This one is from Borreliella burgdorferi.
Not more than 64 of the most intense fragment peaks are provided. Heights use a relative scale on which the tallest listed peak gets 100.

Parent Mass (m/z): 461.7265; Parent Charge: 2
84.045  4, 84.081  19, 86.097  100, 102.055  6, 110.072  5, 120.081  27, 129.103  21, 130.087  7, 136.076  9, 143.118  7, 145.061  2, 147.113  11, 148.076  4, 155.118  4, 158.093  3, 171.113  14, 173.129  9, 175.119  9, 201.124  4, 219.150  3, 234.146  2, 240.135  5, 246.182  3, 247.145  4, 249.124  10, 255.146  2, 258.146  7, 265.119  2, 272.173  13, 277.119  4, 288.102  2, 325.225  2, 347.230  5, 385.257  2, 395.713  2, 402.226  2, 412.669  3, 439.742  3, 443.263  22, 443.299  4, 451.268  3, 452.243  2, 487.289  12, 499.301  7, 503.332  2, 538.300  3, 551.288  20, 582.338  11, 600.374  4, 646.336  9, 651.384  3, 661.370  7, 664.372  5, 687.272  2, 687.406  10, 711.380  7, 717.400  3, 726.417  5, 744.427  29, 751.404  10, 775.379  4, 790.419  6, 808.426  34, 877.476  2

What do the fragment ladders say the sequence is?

Neutral mass 921.438 Da (precursor m/z 461.7265, 2+).

y series, C-terminal end first, starting from the mass of water plus a proton (19.018):
y1 175.119: +156.101 = R
y2 272.173: +97.054 = P
y3 385.257: +113.084 = L/I
y4 499.301: +114.044 = N
y5 646.336: +147.035 = M(+15.99)
y6 775.379: +129.043 = E
Difference between MH+ and the last y ion: 147.07 = F

Match: FEM[+15.9949]NIPR, calculated mass 921.438 Da. The masses do not tell L from I, so that choice is not read from the ladders.

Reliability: 99%
Fragment ions:
y1 175.119
y2 272.173
y3 385.257
y4 499.301
y5 646.336
y6 775.379
b2 277.119
y1-17 158.093
y2-17 255.146
y5-64 582.338
y6-64 711.380
a2 249.124
imm(E-18) 84.045
imm(L/I) 86.097
imm(E) 102.055
imm(F) 120.081